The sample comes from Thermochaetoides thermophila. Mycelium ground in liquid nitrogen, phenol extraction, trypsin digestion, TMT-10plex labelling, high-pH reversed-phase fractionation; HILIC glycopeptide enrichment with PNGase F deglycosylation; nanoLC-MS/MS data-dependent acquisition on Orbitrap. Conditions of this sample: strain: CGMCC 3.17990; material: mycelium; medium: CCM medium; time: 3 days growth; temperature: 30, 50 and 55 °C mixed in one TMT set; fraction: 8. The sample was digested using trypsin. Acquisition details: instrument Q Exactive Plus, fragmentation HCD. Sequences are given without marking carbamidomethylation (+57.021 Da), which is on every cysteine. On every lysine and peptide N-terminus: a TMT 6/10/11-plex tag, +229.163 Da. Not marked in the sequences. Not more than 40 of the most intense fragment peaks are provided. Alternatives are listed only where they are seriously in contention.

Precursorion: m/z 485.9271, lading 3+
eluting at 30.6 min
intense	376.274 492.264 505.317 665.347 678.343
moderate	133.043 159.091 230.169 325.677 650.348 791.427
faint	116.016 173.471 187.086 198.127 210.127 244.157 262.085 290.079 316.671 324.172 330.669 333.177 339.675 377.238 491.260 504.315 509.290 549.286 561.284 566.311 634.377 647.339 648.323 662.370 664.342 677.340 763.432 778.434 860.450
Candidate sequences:
#1 FDWLCEK, confident
Molecular formula: C62[13C]8H104N12[15N]2O17S
Monoisotopic mass: 1454.7634 Da
Intensity explained: 86%
Backbone bonds with an ion: 6 of 6
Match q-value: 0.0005
From protein: Obg-like ATPase 1 (CTHT_0053310, G0SDX2)
Precursor neutral mass: 1454.759 Da
Peak annotations: {"133.043": "immonium C(cam)", "159.091": "immonium W", "230.169": "cleaved tag", "244.157": "y2-H2O++", "262.085": "int CE-CO", "290.079": "int CE", "324.172": "y3-H2O++", "333.177": "y3++", "376.274": "y1", "377.238": "b1", "492.264": "b2", "505.317": "y2", "647.339": "y3-H2O", "648.323": "y3-NH3", "650.348": "a3", "665.347": "y3", "678.343": "b3", "763.432": "a4", "778.434": "y4", "791.427": "b4"}